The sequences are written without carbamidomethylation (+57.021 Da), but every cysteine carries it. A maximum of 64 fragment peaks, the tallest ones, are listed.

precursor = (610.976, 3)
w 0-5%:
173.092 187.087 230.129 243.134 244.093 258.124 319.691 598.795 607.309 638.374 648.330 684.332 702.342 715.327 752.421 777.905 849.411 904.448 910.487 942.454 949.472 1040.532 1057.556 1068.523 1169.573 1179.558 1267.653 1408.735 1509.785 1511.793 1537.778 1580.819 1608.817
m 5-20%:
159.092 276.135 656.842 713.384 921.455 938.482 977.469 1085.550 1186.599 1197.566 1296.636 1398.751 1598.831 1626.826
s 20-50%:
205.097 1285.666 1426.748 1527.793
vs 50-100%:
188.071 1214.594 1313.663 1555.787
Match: PIRRDNGEFEVIEAW (90%); alternatively IPRRDNGEFEVIEAW (10%)
The order of two neighbouring residues is in doubt.
PTMs: none | Elemental formula: C82H123N23O25 | Explained intensity: 83% | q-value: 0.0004 | Species: Caenorhabditis elegans
Peak labels for the first candidate: 159.092 immonium W, 187.087 y1-H2O, 205.097 y1, 243.134 internal IE, 258.124 y2-H2O, 276.135 y2, 319.691 b5 2+, 598.795 b10-H2O 2+, 638.374 b5, 648.330 b11-H2O 2+, 752.421 b6, 910.487 a8, 921.455 b8-NH3, 938.482 b8, 1057.556 a9, 1068.523 b9-NH3, 1085.550 b9, 1186.599 a10, 1197.566 b10-NH3, 1214.594 b10, 1285.666 a11, 1296.636 b11-NH3, 1313.663 b11, 1398.751 a12, 1408.735 b12-H2O, 1426.748 b12, 1527.793 a13, 1537.778 b13-H2O, 1555.787 b13, 1598.831 a14, 1608.817 b14-H2O, 1626.826 b14

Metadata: Sampled organism(s): Caenorhabditis elegans. The digestion used chymotrypsin.